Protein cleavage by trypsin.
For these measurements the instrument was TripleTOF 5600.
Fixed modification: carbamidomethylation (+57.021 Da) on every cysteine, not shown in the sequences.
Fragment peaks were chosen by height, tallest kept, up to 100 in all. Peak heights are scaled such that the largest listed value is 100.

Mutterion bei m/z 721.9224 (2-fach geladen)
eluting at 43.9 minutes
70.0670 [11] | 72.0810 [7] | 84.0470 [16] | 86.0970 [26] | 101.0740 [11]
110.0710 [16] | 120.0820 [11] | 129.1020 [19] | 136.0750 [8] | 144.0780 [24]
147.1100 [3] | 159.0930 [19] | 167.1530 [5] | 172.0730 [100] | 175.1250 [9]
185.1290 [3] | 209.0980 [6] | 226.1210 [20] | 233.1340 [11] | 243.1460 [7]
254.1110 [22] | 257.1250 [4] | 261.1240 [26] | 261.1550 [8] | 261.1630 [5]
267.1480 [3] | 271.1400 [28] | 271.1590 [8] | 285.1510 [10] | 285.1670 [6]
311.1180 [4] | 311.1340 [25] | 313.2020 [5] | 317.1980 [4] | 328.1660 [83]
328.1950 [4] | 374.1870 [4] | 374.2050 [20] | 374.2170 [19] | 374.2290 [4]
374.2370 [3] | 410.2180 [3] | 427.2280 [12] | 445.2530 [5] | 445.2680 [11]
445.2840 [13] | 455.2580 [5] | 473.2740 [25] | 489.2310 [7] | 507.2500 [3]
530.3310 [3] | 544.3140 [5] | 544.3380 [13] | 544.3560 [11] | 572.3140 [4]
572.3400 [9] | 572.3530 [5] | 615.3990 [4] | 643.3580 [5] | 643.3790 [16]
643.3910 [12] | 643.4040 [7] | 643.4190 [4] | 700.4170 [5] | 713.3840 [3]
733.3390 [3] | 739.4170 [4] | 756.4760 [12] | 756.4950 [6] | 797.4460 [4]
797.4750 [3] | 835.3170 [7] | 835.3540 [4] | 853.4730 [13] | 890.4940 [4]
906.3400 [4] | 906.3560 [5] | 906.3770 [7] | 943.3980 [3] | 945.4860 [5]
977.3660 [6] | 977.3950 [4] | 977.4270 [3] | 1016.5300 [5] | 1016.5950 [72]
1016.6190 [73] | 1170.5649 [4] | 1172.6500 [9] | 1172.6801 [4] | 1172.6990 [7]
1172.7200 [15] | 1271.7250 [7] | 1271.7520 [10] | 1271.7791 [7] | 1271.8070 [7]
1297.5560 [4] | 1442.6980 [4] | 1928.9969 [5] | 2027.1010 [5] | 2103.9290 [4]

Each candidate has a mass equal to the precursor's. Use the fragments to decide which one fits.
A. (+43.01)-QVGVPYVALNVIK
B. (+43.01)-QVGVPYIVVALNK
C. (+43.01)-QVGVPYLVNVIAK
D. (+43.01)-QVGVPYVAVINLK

Choose B, (+43.01)-QVGVPYIVVALNK.

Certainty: 0.90
Explained peaks: 172.0730 (b1+), 328.1660 (b3+), 1016.6190 (y9+), 271.1400 (b2+), 261.1240 (PY internal), 86.0970 (immonium L/I), 473.2740 (VPYI internal), 311.1340 (b3-NH3+), 144.0780 (a1+), 254.1110 (b2-NH3+), 374.2050 (PYI internal), 129.1020 (y1-H2O+), 643.3790 (PYIVVA internal), 445.2840 (y4+), 544.3380 (y5+), 427.2280 (b4+), 70.0670 (immonium P), 572.3400 (PYIVV internal), 261.1550 (y2+), 136.0750 (immonium Y), 72.0810 (immonium V), 243.1460 (a2+), 1271.7791 (y12+), 1172.6990 (y11+), 756.4950 (y7+), 643.4190 (y6+), 507.2500 (b5-NH3+), 374.2370 (y3+), 185.1290 (AL internal), 147.1100 (y1+)